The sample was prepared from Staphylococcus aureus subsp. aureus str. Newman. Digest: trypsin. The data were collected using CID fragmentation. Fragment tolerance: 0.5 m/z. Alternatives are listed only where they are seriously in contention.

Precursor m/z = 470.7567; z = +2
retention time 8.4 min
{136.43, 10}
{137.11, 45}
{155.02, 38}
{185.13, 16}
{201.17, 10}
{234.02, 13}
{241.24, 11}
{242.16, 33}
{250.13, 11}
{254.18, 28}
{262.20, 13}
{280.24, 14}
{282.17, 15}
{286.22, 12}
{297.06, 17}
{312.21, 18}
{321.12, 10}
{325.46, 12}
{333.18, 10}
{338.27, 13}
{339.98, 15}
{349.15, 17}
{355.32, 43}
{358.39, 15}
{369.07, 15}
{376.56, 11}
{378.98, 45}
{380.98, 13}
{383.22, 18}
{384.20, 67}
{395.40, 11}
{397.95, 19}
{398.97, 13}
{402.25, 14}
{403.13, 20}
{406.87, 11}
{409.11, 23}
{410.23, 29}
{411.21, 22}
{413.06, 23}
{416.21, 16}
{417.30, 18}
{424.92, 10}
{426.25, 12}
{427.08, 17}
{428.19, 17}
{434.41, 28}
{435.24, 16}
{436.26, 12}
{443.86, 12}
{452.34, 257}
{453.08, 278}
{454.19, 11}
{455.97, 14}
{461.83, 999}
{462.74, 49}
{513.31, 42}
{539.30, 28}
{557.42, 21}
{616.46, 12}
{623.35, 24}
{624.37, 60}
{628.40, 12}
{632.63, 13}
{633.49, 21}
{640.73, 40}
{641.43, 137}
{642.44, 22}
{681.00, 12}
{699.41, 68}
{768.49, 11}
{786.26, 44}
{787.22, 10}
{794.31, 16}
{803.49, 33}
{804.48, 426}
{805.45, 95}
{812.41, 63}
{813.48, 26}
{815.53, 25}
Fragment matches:
137.11: y1-H2O
155.02: y1
242.16: y2
384.20: y4
410.23: b3-H2O
461.83: parent-H2O^2
513.31: y5
539.30: b4-H2O
557.42: b4
623.35: y6-H2O
624.37: y6-NH3
641.43: y6
642.44: y6 iso1
699.41: b6
804.48: y7
805.45: y7 iso1
Possible identities:
1. K[Label:13C(6)15N(2)]YQEAASK[Label:13C(6)15N(2)] (secure)
Calculated monoisotopic mass: 939.4996 Da; Precursor error: -0.8 ppm; Explained intensity: 56%; Backbone bonds with an ion: 6 of 7; Taxon: Staphylococcus aureus; Neutral mass: 939.499 Da; Residues whose order the peaks leave open: none